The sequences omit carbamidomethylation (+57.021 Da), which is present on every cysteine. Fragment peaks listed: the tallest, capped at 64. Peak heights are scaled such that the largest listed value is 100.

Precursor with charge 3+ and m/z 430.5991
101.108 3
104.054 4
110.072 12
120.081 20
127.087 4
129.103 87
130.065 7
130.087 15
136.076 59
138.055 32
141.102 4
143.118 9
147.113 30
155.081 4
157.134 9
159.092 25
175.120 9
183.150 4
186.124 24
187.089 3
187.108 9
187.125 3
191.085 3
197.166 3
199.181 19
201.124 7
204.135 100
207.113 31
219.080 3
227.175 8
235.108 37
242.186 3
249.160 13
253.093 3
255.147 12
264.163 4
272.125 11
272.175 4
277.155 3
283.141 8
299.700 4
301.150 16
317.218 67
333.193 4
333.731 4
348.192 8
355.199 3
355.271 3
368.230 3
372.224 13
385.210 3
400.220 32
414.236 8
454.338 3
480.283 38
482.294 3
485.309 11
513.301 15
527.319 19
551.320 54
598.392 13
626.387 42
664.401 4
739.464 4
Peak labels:
y1 147.11
y2 204.14
y3 317.22
y4 480.28
y5 551.32
y6 664.40
b2 227.18
b3 355.27
b5 527.32
b5²⁺ 264.16
b6 626.39
b7 739.46
y1-H2O 129.10
y1-NH3 130.09
y2-H2O 186.12
y2-NH3 187.11
a2 199.18
a6 598.39
internal AY-CO 207.11
internal AY 235.11
internal LK 242.19
internal YL-CO 249.16
internal GDV 272.13
internal YL 277.16
internal KGD 301.15
internal LAY 348.19
internal GDVL 385.21
internal KGDV 400.22
internal LKGD 414.24
immonium K 101.11
immonium Y 136.08
y2-H2O+i 187.13
Possible identities:
1) LLKGDVLAYLGK, probability 99%
PTMs: none
Elemental formula: C61H104N14O16
Theoretical neutral mass: 1288.7755 Da
Intensity explained: 75%
Bonds covered: 9 of 11
Protein: Pyruvate dehydrogenase X component (NCU00050, Q7RWS2)
Protein positions: 202-213
Organism: Neurospora crassa
Precursor neutral mass: 1288.775 Da
Order not shown by the fragments: G4-D5

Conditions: The sample was prepared from Neurospora crassa. Experimental condition: strain: FGSC 2489; genotype: wild type; medium: Vogel's salts, pre-grown on 2% sucrose; treatment: D-galacturonic acid + L-rhamnose; dose: 1 mM each; time: 2 minute. Digested with trypsin. The mass spectrometer used for acquisition was Q Exactive.